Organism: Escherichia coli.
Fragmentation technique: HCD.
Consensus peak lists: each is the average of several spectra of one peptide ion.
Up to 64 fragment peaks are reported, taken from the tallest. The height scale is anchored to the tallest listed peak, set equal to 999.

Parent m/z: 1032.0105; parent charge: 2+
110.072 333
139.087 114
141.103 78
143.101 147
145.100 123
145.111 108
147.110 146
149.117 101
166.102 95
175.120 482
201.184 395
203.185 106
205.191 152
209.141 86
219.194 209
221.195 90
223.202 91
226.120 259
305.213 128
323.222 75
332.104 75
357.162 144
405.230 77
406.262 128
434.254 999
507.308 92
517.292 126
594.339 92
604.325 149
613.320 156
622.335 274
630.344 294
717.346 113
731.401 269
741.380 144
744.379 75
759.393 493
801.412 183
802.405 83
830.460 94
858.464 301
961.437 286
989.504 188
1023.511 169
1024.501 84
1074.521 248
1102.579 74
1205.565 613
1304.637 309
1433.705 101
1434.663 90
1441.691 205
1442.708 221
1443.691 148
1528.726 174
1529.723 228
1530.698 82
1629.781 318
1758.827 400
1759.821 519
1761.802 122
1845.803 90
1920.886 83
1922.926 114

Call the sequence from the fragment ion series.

Precursor (2+) at m/z 1032.0105: neutral mass 2062.006 Da.

The y series goes from the C-terminus, and its starting value is water plus a proton (19.018):
y1 175.120: +156.102 = R
y3 405.230: +230.110 = possibly E + T, or M + V
y5 630.344: +225.114 = possibly P + Q
y6 744.379: +114.035 = N
y7 801.412: +57.033 = G
y ion 961.437: +160.025 = possibly C + G
y ion 1074.521: +113.084 = L/I
y ion 1205.565: +131.044 = M
y ion 1304.637: +99.072 = V
y ion 1441.691: +137.054 = H
y ion 1528.726: +87.035 = S
y ion 1629.781: +101.055 = T
Step from the final y ion to the whole peptide (MH+): 433.23 = E with the terminal +304.21

b ions, from the N-terminus, starting at a proton (1.007):
b1 434.254: +433.247 = E with the terminal +304.21
b3 622.335: +188.081 = possibly G + M, or S + T
b4 759.393: +137.058 = H
b5 858.464: +99.071 = V
b6 989.504: +131.040 = M
b7 1102.579: +113.075 = L/I

From these steps alone: [iTRAQ8plex]-ETSHVML[160.025]GN[225.114][230.110]R. Read L as L or I.

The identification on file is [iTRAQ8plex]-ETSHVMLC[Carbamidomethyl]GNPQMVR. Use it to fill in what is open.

C[Carbamidomethyl] weighs 160.031, for the gap of 160.025.
PQ weighs 225.111, for the gap of 225.114.
MV weighs 230.109, for the gap of 230.110.
Calculated mass 2062.006 Da; observed 2062.006 Da.

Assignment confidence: 0.99
What each peak is: imm. H at 110.07; y1 at 175.12; int PQ at 226.12; tag ion at 305.21; int C[Carbamidomethyl]GN at 332.10; int PQM at 357.16; y3 at 405.23; a1 at 406.26; b1 at 434.25; a2 at 507.31; b2-H2O at 517.29; a3 at 594.34; b3-H2O at 604.33; y5-NH3 at 613.32; b3 at 622.34; y5 at 630.34; b10^2+ at 717.35; a4 at 731.40; b4-H2O at 741.38; y6 at 744.38; b4 at 759.39; y7 at 801.41; y7 isotope at 802.41; a5 at 830.46; b5 at 858.46; y8 at 961.44; b6 at 989.50; parent-NH3^2+ at 1023.51; y9 at 1074.52; b7 at 1102.58; y10 at 1205.57; y11 at 1304.64; b10 at 1433.71; y12 at 1441.69; y12 isotope at 1442.71; y12 2nd isotope at 1443.69; y13 at 1528.73; y13 isotope at 1529.72; y14 at 1629.78